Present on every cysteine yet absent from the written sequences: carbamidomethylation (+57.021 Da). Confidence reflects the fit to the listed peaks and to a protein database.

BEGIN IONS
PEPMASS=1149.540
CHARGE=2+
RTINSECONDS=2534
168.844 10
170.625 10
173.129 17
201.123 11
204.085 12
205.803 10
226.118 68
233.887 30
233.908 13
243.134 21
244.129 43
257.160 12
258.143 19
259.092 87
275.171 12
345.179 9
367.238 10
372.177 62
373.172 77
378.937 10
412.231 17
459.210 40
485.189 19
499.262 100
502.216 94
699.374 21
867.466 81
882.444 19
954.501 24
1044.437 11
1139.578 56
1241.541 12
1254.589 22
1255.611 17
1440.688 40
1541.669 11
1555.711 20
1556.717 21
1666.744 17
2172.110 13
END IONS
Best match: (carb)-SIEELQDWDGQSPATVSHQK
Confidence: almost certain
Elemental formula: C97H148N28O37
Backbone bonds with an ion: 12 of 19
Precursor neutral mass: 2297.065 Da
Marked peaks: y2 = 275.171, y3 = 412.231, y4 = 499.262, y6 = 699.374, y8 = 867.466, y9 = 954.501, y11 = 1139.578, y13 = 1440.688, y14 = 1555.711, b2 = 244.129, b3 = 373.172, b4 = 502.216, y2-H2O = 257.160, y2-NH3 = 258.143, y15-NH3 = 1666.744, b2-H2O = 226.118, a3 = 345.179, internal-TV-CO = 173.129, internal-TV = 201.123, internal-IE = 243.134, internal-EE = 259.092, internal-IEE = 372.177, y14 M+1 = 1556.717

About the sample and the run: The sample was sourced from Homo sapiens. Sample conditions: material: lung tissue; clinical group: lung squamous cell carcinoma tumor; method: label-free LC-MS/MS, Q Exactive, basic reversed-phase fractionation; fraction: bRPLC fraction 08. Digest: trypsin. Fragmentation technique: HCD.